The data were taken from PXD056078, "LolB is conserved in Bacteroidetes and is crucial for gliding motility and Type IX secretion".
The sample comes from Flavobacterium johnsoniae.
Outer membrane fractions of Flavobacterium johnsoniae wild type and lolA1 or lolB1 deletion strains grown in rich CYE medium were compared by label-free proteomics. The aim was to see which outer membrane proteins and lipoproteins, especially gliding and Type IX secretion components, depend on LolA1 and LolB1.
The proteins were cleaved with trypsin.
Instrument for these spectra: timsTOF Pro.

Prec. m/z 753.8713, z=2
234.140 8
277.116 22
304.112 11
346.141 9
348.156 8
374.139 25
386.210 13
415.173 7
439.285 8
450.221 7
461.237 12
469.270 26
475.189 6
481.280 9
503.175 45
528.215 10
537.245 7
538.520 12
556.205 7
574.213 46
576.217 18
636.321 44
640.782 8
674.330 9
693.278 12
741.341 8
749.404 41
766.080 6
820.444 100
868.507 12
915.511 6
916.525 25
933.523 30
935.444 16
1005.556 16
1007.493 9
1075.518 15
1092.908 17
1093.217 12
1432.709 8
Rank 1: (-17.03)-QDFEALAIVSTDSK
Est. probability: 0.99
Modified residues: cyclisation to pyroglutamate on the N-terminus | Formula: C66H103N15O25 | Monoisotopic mass: 1505.7250 Da | Error: +2.1 ppm | Intensity explained: 59% | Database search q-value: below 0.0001 | From protein: MutS domain V (SAMN05444388_12131, A0A1M5VZC1) | Residues: 172-185 | Order not shown by the fragments: Q1-F3, T11-K14
Fragment annotation:
234.140 8 ?
277.116 22 internal-FE
304.112 11 internal-STD
346.141 9 a3
348.156 8 internal-FEA
374.139 25 b3
386.210 13 ?
415.173 7 ?
439.285 8 ?
450.221 7 y4
461.237 12 internal-FEAL
469.270 26 ?
475.189 6 ?
481.280 9 ?
503.175 45 b4
528.215 10 ?
537.245 7 y5
538.520 12 ?
556.205 7 b5-H2O
574.213 46 b5
576.217 18 ?
636.321 44 y6
640.782 8 ?
674.330 9 ?
693.278 12 ?
741.341 8 ?
749.404 41 y7
766.080 6 ?
820.444 100 y8
868.507 12 ?
915.511 6 y9-H2O
916.525 25 ?
933.523 30 y9
935.444 16 ?
1005.556 16 ?
1007.493 9 ?
1075.518 15 ?
1092.908 17 ?
1093.217 12 ?
1432.709 8 ?